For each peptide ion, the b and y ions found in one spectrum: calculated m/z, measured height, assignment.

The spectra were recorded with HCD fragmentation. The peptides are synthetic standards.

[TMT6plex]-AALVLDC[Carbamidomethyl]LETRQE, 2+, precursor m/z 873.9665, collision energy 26
301.207 = 0.330 = b1
372.244 = 0.390 = b2
432.220 = 0.090 = y3
485.328 = 0.490 = b3
533.268 = 0.540 = y4
584.397 = 0.530 = b4
662.310 = 0.080 = y5
697.481 = 0.260 = b5
736.411 = 0.450 = b11 2+
775.394 = 0.050 = y6
800.440 = 0.300 = b12 2+
812.508 = 1.000 = b6
935.425 = 0.970 = y7
972.539 = 0.060 = b7
1050.452 = 0.200 = y8
1085.623 = 0.090 = b8
1163.536 = 0.220 = y9
1214.665 = 0.260 = b9
1262.604 = 0.150 = y10
1375.689 = 0.080 = y11
1446.726 = 0.120 = y12

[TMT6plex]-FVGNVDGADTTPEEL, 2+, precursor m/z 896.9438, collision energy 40
132.102 = 0.260 = y1
261.145 = 0.060 = y2
377.239 = 0.750 = b1
390.187 = 0.020 = y3
476.307 = 0.520 = b2
487.240 = 0.300 = y4
533.328 = 0.310 = b3
647.371 = 1.000 = b4
746.440 = 0.240 = b5
861.467 = 0.590 = b6
918.488 = 0.320 = b7
989.525 = 0.110 = b8
1104.552 = 0.340 = b9
1205.600 = 0.030 = b10

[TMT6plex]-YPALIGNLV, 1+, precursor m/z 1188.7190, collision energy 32
231.170 = 0.010 = y2
393.234 = 1.000 = b1
490.286 = 0.090 = b2
515.319 = 0.030 = y5
561.323 = 0.540 = b3
628.403 = 0.020 = y6
674.407 = 0.910 = b4
787.492 = 0.460 = b5
796.493 = 0.180 = y8
844.513 = 0.150 = b6
958.556 = 0.260 = b7
1071.640 = 0.140 = b8

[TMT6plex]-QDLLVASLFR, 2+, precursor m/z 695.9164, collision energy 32
175.119 = 0.500 = y1
358.229 = 0.250 = b1
473.256 = 1.000 = b2
586.340 = 0.250 = b3
699.424 = 0.500 = b4
798.492 = 0.500 = b5
869.529 = 0.250 = b6
918.577 = 0.750 = y8
956.561 = 0.250 = b7
1033.604 = 0.500 = y9

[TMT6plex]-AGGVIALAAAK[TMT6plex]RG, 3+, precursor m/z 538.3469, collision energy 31
301.207 = 0.280 = b1
401.758 = 0.160 = y6 2+
458.301 = 0.170 = y7 2+
493.819 = 0.160 = y8 2+
514.319 = 0.580 = b4
627.403 = 0.490 = b5
628.406 = 0.260 = y11 2+
656.917 = 0.800 = y12 2+
691.450 = 0.150 = b11 2+
698.440 = 1.000 = b6
731.473 = 0.250 = y5
802.510 = 0.260 = y6
811.524 = 0.170 = b7

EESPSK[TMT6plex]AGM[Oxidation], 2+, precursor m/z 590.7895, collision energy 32
166.053 = 0.620 = y1
223.075 = 0.200 = y2
259.092 = 0.090 = b2
294.112 = 0.190 = y3
418.231 = 1.000 = y6 2+
461.747 = 0.480 = y7 2+
526.268 = 0.090 = y8 2+
651.370 = 0.100 = y4
738.402 = 0.190 = y5
835.455 = 0.350 = y6
922.487 = 0.180 = y7
958.504 = 0.140 = b7

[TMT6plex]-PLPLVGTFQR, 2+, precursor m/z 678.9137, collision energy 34
175.119 = 0.390 = y1
303.178 = 0.030 = y2
327.223 = 0.040 = b1
440.307 = 1.000 = b2
450.246 = 0.030 = y3
459.264 = 0.010 = y8 2+
537.360 = 0.020 = b3
551.294 = 0.030 = y4
608.315 = 0.110 = y5
650.444 = 0.200 = b4
707.383 = 0.070 = y6
749.512 = 0.190 = b5
806.534 = 0.080 = b6
820.468 = 0.030 = y7
907.581 = 0.140 = b7
917.520 = 0.710 = y8
1030.604 = 0.070 = y9
1054.650 = 0.060 = b8
1182.708 = 0.090 = b9

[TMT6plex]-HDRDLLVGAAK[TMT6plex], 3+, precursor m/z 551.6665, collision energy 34
319.682 = 0.120 = b3 2+
367.229 = 0.170 = b1
376.276 = 0.840 = y1
377.196 = 0.730 = b4 2+
433.738 = 0.280 = b5 2+
447.313 = 0.480 = y2
482.256 = 0.340 = b2
490.280 = 0.290 = b6 2+
518.350 = 0.200 = y3
539.814 = 0.100 = b7 2+
568.325 = 0.170 = b8 2+
575.371 = 1.000 = y4
586.372 = 0.190 = y9 2+
603.843 = 0.120 = b9 2+
674.440 = 0.340 = y5
753.384 = 0.120 = b4
866.468 = 0.110 = b5
979.552 = 0.170 = b6
1015.635 = 0.100 = y8

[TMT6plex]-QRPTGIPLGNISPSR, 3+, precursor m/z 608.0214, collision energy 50
175.119 = 1.000 = y1
257.669 = 0.126 = b2 2+
262.151 = 0.080 = y2
280.164 = 0.034 = y5 2+
306.195 = 0.023 = b3 2+
337.185 = 0.161 = y6 2+
356.719 = 0.046 = b4 2+
358.229 = 0.575 = b1
359.204 = 0.391 = y3
385.230 = 0.391 = b5 2+
441.772 = 0.345 = b6 2+
446.236 = 0.322 = y4
490.298 = 0.276 = b7 2+
514.330 = 0.184 = b2
546.840 = 0.092 = b8 2+
559.320 = 0.138 = y5
575.351 = 0.161 = b9 2+
611.383 = 0.023 = b3
632.372 = 0.115 = b10 2+
673.363 = 0.092 = y6
712.430 = 0.080 = b4
730.384 = 0.483 = y7
769.452 = 0.356 = b5
843.468 = 0.253 = y8
882.536 = 0.161 = b6
940.521 = 0.299 = y9
1110.627 = 0.034 = y11
1149.694 = 0.046 = b9
1263.737 = 0.057 = b10
1308.727 = 0.046 = y13

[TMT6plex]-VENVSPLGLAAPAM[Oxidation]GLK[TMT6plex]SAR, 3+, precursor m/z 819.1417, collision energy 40
175.119 = 0.190 = y1
246.156 = 0.090 = y2
329.239 = 0.310 = b1
333.188 = 0.060 = y3
345.727 = 0.010 = y4 2+
402.269 = 0.010 = y5 2+
430.779 = 0.080 = y6 2+
458.281 = 0.370 = b2
504.297 = 0.020 = y7 2+
572.324 = 0.710 = b3
588.342 = 0.050 = y9 2+
623.861 = 0.010 = y10 2+
671.393 = 0.600 = b4
690.446 = 0.030 = y4
758.425 = 1.000 = b5
803.530 = 0.010 = y5
855.477 = 0.030 = b6
860.552 = 0.100 = y6
968.561 = 0.110 = b7
1007.587 = 0.020 = y7
1025.583 = 0.430 = b8
1078.624 = 0.010 = y8
1138.667 = 0.080 = b9
1175.677 = 0.040 = y9
1209.704 = 0.070 = b10
1246.714 = 0.010 = y10
1280.741 = 0.030 = b11